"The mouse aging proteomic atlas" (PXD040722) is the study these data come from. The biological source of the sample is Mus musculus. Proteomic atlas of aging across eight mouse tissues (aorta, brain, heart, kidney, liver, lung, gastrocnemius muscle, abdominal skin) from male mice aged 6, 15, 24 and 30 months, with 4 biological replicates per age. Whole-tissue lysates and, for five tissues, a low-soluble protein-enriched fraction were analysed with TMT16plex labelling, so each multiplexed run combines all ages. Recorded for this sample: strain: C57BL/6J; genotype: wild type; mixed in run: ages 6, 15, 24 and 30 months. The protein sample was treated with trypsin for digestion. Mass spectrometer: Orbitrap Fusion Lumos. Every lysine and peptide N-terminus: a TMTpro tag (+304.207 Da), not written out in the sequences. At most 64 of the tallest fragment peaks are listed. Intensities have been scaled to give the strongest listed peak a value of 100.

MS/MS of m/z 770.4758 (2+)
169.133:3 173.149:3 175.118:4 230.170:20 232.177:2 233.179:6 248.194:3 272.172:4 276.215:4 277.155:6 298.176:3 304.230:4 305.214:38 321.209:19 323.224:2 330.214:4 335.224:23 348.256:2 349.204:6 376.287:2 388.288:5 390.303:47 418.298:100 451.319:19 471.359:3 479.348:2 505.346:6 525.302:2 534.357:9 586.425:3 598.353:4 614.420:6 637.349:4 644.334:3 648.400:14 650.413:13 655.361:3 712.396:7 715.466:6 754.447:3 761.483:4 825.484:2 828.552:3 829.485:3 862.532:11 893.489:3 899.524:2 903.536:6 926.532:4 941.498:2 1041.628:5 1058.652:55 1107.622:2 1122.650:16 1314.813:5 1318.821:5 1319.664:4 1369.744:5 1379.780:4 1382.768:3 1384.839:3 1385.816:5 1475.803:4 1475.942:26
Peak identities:
418.298,b1+
1058.652,y7-CH4SO+
390.303,a1+
305.214,whole tag
451.319,y1+
1122.650,y7+
648.400,y3-CH4SO+
862.532,y5-CH4SO+
534.357,y2-CH4SO+
712.396,y3+
614.420,b3+
715.466,b4+
761.483,y4-CH4SO+
598.353,y2+
926.532,y5+
298.176,int PVT
586.425,a3+
828.552,b5+
525.302,int PVTLN
825.484,y4+
Matches:
1) IPVTLNM[+15.9949]K, probability 0.99
Matched intensity: 59%
Bond coverage: 6 of 7
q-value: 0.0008
Protein: Acyl-protein thioesterase 2 (Lypla2, Q9WTL7)
Measured neutral mass: 1538.937 Da
Order not fixed by the main ion series: P2-V3